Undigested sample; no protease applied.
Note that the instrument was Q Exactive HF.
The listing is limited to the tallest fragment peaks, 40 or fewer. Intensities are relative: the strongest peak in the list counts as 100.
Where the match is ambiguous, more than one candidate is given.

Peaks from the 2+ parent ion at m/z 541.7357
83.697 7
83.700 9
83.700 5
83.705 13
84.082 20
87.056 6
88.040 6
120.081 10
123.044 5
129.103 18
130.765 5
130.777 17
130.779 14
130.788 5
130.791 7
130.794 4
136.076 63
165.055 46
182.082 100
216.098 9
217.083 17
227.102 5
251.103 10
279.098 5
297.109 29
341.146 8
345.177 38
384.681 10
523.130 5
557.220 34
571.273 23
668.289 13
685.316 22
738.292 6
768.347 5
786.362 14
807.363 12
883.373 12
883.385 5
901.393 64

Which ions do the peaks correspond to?
182.082 (y1 +Y), 297.109 (y2 +D), 738.292 (y6), 345.177 (b3 +KTD), 571.273 (b5 +PE), 685.316 (b6 +N), 786.362 (b7 +T), 901.393 (b8 +D), 279.098 (y2-H2O), 668.289 (b6-NH3), 768.347 (b7-H2O), 384.681 (b7-H2O++), 883.385 (b8-H2O), 216.098 (internal NT), 217.083 (internal TD), 227.102 (internal PE), 341.146 (internal PEN), 557.220 (internal PENTD), 84.082 (imm(K-NH3)), 87.056 (imm(N)), 88.040 (imm(D)), 136.076 (imm(Y))

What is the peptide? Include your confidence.
  KTDPENTDY, almost certain

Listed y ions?
y1, y2 and y6.